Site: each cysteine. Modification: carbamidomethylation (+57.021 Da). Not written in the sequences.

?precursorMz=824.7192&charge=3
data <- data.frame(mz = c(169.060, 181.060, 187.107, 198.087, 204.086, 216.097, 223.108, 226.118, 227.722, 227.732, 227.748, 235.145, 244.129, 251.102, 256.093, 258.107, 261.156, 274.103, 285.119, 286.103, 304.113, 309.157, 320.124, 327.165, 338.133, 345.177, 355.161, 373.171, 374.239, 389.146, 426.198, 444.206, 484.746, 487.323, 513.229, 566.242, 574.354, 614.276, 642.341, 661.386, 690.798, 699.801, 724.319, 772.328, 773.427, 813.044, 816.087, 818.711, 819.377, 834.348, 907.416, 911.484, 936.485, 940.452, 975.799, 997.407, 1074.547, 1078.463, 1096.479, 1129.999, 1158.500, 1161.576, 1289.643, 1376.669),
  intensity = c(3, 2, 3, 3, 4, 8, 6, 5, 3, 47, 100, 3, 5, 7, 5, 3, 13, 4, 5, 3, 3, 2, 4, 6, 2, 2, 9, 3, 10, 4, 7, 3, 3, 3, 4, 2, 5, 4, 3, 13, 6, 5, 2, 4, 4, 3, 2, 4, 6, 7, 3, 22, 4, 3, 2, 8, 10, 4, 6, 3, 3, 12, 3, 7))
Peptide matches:
1. EGSVASTSDYVSQSYSYSSILNK	0.99
Modified residues: none
Formula: C106H162N26O42
Calculated mass: 2471.1340 Da
Explained intensity: 41%
Bond coverage: 15 of 22
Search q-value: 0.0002
Precursor neutral mass: 2471.136 Da
Stretches of unproven order: E1-S3, S6-D9, S16-Y17, N22-K23
Peak annotations: 261.16 is y2; 374.24 is y3; 487.32 is y4; 574.35 is y5; 661.39 is y6; 911.48 is y8; 1074.55 is y9; 1161.58 is y10; 1289.64 is y11; 1376.67 is y12; 274.10 is b3; 373.17 is b4; 444.21 is b5; 834.35 is b9; 997.41 is b10; 1096.48 is b11; 244.13 is y2-NH3; 169.06 is b2-H2O; 256.09 is b3-H2O; 355.16 is b4-H2O; 426.20 is b5-H2O; 513.23 is b6-H2O; 614.28 is b7-H2O; 1078.46 is b11-H2O; 345.18 is a4; 818.71 is precursor-H2O 3+; 286.10 is internal TSD-H2O; 304.11 is internal TSD; 320.12 is internal SYS-H2O; 338.13 is internal SYS

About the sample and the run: The peptides result from digestion with trypsin. Fragmentation was carried out by HCD.